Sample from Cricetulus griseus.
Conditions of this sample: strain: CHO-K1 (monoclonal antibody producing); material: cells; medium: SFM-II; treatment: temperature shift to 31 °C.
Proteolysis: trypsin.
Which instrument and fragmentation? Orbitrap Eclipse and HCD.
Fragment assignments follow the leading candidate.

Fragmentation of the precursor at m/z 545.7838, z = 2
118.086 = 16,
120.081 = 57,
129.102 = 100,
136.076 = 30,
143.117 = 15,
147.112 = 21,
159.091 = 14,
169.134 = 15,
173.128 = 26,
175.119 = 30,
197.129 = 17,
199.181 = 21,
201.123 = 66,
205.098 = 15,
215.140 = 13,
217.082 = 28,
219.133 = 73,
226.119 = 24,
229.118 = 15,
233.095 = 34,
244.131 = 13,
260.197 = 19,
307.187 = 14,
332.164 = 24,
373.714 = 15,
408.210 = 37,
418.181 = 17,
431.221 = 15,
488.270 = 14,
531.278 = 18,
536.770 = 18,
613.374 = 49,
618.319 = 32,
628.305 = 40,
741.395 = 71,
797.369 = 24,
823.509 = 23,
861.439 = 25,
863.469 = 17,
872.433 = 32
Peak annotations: 118.086: y1, 219.133: y2, 418.181: b3, 628.305: b5, 741.395: b6, 872.433: b7, 201.123: y2-H2O, 332.164: y3-H2O, 536.770: parent-H2O++
Matches: {"KC[+57.0215]EPIIMTV": "high, 99%"}
PTMs: carbamidomethylation on C2; Chemical formula: C47H83N11O14S2; Theoretical neutral mass: 1089.5562 Da; Residues the ladder does not order: K1-E3, P4-I5